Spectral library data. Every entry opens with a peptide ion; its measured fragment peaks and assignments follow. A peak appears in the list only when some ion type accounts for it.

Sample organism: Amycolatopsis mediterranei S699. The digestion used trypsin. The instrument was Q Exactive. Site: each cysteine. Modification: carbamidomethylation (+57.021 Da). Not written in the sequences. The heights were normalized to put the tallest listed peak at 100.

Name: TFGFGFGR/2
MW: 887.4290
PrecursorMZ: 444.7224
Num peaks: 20
74.061 9 a1
112.087 1 imm R-17
120.081 25 imm F
158.093 2 y1-17
175.119 7 y1
177.102 10 internal-FG-28
205.097 5 internal-FG
215.113 2 y2-17
221.128 100 a2
249.123 11 b2
262.118 3 internal-GFG
288.133 1 b3-18
306.144 5 b3
379.208 2 y3
419.199 2 y4-17
436.230 15 y4
583.297 12 y5
623.290 4 y6-17
640.319 84 y6
787.389 3 y7
How sure: very strong

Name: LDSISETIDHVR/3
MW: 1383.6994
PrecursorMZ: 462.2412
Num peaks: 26
110.071 8 imm H
175.119 26 y1
189.087 13 internal-SE-28
201.123 54 a2
203.066 9 internal-DS
217.082 16 internal-SE
229.118 32 b2
274.187 10 y2
288.155 6 a3
298.139 19 b3-18
316.149 11 b3
318.129 9 internal-SET
370.704 11 y6^2
411.246 42 y3
426.221 8 y7-18^2
469.738 7 y8-18^2
478.742 27 y8^2
526.273 38 y4
535.284 6 y9^2
578.797 7 y10^2
639.357 30 y5
740.405 55 y6
851.434 6 y7-18
869.446 22 y7
938.469 13 y8-18
956.479 100 y8
How sure: very strong

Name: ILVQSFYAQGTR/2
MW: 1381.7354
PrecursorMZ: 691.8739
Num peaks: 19
101.071 6 imm Q
120.081 12 imm F
136.075 11 imm Y
175.119 17 y1
199.180 63 a2
200.139 17 internal-VQ-28
227.175 90 b2
228.134 27 internal-VQ
326.240 9 b3
333.187 5 y3
461.247 5 y4
520.251 11 y9-18^2
695.345 31 y6
842.413 35 y7
929.446 100 y8
1040.477 13 y9-17
1057.503 72 y9
1156.572 50 y10
1269.652 4 y11
How sure: very strong

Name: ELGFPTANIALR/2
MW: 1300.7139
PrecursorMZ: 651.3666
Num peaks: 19
120.081 40 imm F
143.118 4 internal-LG-28
171.113 4 internal-LG
175.119 7 y1
199.107 3 internal-PT
215.138 21 a2
225.123 18 b2-18
243.133 7 b2
282.145 3 b3-18
300.154 13 b3
359.238 3 y3
384.186 2 internal-PTAN
428.256 17 y8^2
586.365 3 y5
657.404 7 y6
758.452 9 y7
837.488 3 y8-18
855.503 100 y8
1059.593 15 y10
How sure: very strong